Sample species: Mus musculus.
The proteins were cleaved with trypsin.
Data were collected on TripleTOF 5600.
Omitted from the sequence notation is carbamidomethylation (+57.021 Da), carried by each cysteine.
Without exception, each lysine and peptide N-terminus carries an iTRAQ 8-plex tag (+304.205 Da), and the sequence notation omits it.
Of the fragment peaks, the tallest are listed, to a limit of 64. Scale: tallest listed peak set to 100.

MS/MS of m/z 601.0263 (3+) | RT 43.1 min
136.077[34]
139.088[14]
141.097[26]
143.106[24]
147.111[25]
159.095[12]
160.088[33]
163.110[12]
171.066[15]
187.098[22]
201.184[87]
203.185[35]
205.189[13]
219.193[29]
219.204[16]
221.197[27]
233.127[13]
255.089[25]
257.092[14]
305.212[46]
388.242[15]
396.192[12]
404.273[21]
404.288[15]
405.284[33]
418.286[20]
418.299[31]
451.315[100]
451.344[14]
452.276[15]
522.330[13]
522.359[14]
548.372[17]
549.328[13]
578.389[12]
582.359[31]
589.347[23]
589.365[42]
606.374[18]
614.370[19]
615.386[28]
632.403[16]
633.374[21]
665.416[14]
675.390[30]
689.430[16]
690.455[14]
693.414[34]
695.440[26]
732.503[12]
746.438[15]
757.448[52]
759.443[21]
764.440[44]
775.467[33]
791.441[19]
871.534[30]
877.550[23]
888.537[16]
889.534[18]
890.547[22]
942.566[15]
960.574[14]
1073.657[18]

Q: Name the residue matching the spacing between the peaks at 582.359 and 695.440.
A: That is a gap of 113.081, so it matches leucine or isoleucine (L/I) (residue mass 113.084).

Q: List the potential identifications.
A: TSLSALTQLMK 99%

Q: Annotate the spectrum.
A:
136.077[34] [unknown]
139.088[14] [unknown]
141.097[26] [unknown]
143.106[24] [unknown]
147.111[25] [unknown]
159.095[12] [unknown]
160.088[33] [unknown]
163.110[12] [unknown]
171.066[15] [unknown]
187.098[22] [unknown]
201.184[87] [unknown]
203.185[35] [unknown]
205.189[13] [unknown]
219.193[29] [unknown]
219.204[16] [unknown]
221.197[27] [unknown]
233.127[13] [unknown]
255.089[25] [unknown]
257.092[14] [unknown]
305.212[46] [intact tag]
388.242[15] [unknown]
396.192[12] [unknown]
404.273[21] [unknown]
404.288[15] [unknown]
405.284[33] [unknown]
418.286[20] [unknown]
418.299[31] [unknown]
451.315[100] [y1]
451.344[14] [unknown]
452.276[15] [unknown]
522.330[13] [unknown]
522.359[14] [unknown]
548.372[17] [unknown]
549.328[13] [unknown]
578.389[12] [a3]
582.359[31] [y2]
589.347[23] [y8-H2O(2+)]
589.365[42] [unknown]
606.374[18] [b3]
614.370[19] [unknown]
615.386[28] [unknown]
632.403[16] [unknown]
633.374[21] [unknown]
665.416[14] [a4]
675.390[30] [b4-H2O]
689.430[16] [unknown]
690.455[14] [unknown]
693.414[34] [b4]
695.440[26] [y3]
732.503[12] [unknown]
746.438[15] [b5-H2O]
757.448[52] [unknown]
759.443[21] [unknown]
764.440[44] [b5]
775.467[33] [unknown]
791.441[19] [unknown]
871.534[30] [unknown]
877.550[23] [unknown]
888.537[16] [unknown]
889.534[18] [unknown]
890.547[22] [unknown]
942.566[15] [unknown]
960.574[14] [b7-H2O]
1073.657[18] [unknown]